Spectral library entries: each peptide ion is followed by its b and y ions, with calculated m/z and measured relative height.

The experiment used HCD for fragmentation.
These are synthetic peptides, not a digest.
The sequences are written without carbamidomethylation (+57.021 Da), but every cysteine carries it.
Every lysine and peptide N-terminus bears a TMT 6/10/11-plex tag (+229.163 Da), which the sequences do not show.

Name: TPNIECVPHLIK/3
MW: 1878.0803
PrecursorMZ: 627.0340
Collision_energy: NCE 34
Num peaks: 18
331.22 29 b1
370.26 41 y4++
376.28 50 y1
418.78 100 y5++
468.32 3 y6++
489.36 82 y2
542.31 35 b3
548.33 6 y7++
602.44 85 y3
639.33 32 b9++
655.40 29 b4
695.87 12 b10++
739.50 26 y4
774.94 18 y11++
784.44 41 b5
836.56 88 y5
944.47 41 b6
1043.54 38 b7

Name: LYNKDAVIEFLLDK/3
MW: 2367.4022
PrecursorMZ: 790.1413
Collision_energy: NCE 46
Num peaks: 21
343.25 33 b1
376.28 66 y1
489.31 4 b4++
491.30 20 y2
506.32 13 b2
546.83 100 b5++
582.34 46 b6++
604.39 20 y3
620.36 10 b3
631.88 34 b7++
688.42 13 b8++
717.47 8 y4
752.94 16 b9++
864.54 7 y5
993.58 5 y6
1092.65 13 b5
1106.67 5 y7
1163.68 7 b6
1262.75 3 b7
1276.77 2 y9
1375.83 2 b8

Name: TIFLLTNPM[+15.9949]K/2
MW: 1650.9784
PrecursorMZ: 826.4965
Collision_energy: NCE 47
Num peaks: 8
331.22 100 b1
376.28 36 y1
444.30 74 b2
591.37 82 b3
620.36 3 y3
704.45 38 b4
817.54 13 b5
918.59 4 b6

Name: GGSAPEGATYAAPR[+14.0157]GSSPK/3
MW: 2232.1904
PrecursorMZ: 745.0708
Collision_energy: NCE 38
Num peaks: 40
237.17 2 y2++
287.19 17 b1
344.21 16 b2
376.28 12 y1
431.25 46 b3
473.33 51 y2
486.30 15 y7++
502.28 100 b4
521.81 6 y8++
557.33 5 y9++
560.36 12 y3
599.34 3 b5
638.86 5 y10++
647.39 14 y4
689.39 7 y11++
704.41 49 y5
724.91 3 y12++
728.38 31 b6
753.42 39 y13++
765.40 6 b14++
785.40 19 b7
817.94 3 y14++
837.43 4 b16++
856.44 28 b8
866.46 76 y15++
880.94 6 b17++
901.98 12 y16++
929.47 4 b18++
945.50 7 y17++
957.48 26 b9
971.58 6 y7
974.01 8 y18++
1042.62 6 y8
1113.66 4 y9
1120.55 9 b10
1191.58 16 b11
1262.62 18 b12
1276.72 4 y10
1377.77 3 y11
1731.92 5 y15

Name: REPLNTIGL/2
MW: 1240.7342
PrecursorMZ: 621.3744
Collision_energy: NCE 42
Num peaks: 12
132.10 26 y1
189.12 23 y2
363.23 14 b4++
386.27 39 b1
420.25 100 b5++
470.77 43 b6++
515.31 18 b2
527.32 4 b7++
555.83 9 b8++
725.45 9 b4
839.49 31 b5
940.54 17 b6

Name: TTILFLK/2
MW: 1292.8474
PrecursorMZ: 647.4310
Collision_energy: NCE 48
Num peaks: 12
331.22 58 b1
376.28 67 y1
432.27 100 b2
482.33 1 y6++
489.36 38 y2
545.35 79 b3
636.43 30 y3
658.43 54 b4
749.51 17 y4
805.50 17 b5
862.60 3 y5
918.59 3 b6

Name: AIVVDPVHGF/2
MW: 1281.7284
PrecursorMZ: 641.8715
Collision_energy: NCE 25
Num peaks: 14
301.21 3 b1
360.17 92 y3
414.29 5 b2
459.24 2 y4
513.36 6 b3
530.82 100 b8++
556.29 68 y5
559.33 48 b9++
612.43 8 b4
671.31 3 y6
727.46 86 b5
824.51 4 b6
869.45 1 y8
923.58 52 b7